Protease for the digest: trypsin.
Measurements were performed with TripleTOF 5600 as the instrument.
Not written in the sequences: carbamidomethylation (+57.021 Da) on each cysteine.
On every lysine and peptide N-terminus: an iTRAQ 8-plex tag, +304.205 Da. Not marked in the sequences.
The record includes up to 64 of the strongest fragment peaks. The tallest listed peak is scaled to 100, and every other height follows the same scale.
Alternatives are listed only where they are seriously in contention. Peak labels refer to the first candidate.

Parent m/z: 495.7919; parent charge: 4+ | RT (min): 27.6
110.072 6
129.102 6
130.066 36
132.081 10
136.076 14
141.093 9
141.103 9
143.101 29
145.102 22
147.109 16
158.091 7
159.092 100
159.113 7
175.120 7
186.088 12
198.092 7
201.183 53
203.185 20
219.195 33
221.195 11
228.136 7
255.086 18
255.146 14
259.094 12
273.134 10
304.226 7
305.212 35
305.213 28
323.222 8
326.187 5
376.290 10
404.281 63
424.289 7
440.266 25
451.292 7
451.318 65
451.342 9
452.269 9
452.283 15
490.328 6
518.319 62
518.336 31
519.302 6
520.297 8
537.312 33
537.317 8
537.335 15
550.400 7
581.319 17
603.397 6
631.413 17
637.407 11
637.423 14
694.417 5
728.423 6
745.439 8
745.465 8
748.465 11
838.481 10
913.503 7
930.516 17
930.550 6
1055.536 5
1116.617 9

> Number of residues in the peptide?
Residue count: 12.

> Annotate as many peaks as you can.
y1	451.318
y3	637.423
b1	404.281
b2	518.319
b3	631.413
b4	745.439
b6	930.516
b7	1116.617
y4-NH3	748.465
b4-NH3	728.423
b6-NH3	913.503
a1	376.290
a2	490.328
imm(W)	159.092
intact tag	305.213

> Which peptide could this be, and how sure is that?
VNINANWVQSVK [secure]

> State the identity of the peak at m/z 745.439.
Ion b4 is the peak at m/z 745.439: the first 4 residues (VNIN), charge 1+.

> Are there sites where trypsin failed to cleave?
There are none.

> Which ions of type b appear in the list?
b1, b2, b3, b4, b6 and b7.